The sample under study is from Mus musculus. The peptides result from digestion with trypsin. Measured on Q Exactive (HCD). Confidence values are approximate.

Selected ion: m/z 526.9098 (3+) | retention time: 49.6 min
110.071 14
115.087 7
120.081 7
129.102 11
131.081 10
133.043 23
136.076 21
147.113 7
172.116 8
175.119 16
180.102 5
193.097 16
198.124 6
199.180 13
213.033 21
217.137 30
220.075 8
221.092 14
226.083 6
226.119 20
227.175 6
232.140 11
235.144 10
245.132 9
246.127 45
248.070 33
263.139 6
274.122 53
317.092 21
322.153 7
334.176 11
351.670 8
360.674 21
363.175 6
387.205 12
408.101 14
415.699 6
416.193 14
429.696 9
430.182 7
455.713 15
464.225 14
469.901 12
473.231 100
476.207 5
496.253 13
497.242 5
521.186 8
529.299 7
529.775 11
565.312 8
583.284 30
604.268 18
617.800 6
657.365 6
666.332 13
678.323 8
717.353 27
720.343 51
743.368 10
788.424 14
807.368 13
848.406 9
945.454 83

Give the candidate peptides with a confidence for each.
  SC[Carbamidomethyl]C[Carbamidomethyl]LIPQHSGTYR | very strong

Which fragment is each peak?
175.119 = y1; 496.253 = y4; 583.284 = y5; 720.343 = y6; 360.674 = y6(2+); 848.406 = y7; 945.454 = y8; 473.231 = y8(2+); 529.775 = y9(2+); 666.332 = y11(2+); 248.070 = b2; 408.101 = b3; 521.186 = b4; 351.670 = y6-H2O(2+); 415.699 = y7-H2O(2+); 416.193 = y7-NH3(2+); 464.225 = y8-H2O(2+); 220.075 = a2; 198.124 = int PQ-CO; 199.180 = int LI-CO; 226.119 = int PQ; 227.175 = int LI; 246.127 = int C[Carbamidomethyl]L-CO; 274.122 = int C[Carbamidomethyl]L; 363.175 = int PQH; 387.205 = int C[Carbamidomethyl]LI; 110.071 = imm H; 133.043 = imm C(cam); 136.076 = imm Y

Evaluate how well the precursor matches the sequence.
The deviation from the calculated m/z of 526.9099 is -0.2 ppm.

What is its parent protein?
Gamma-crystallin B (Crygb, P04344), residues 78 to 90.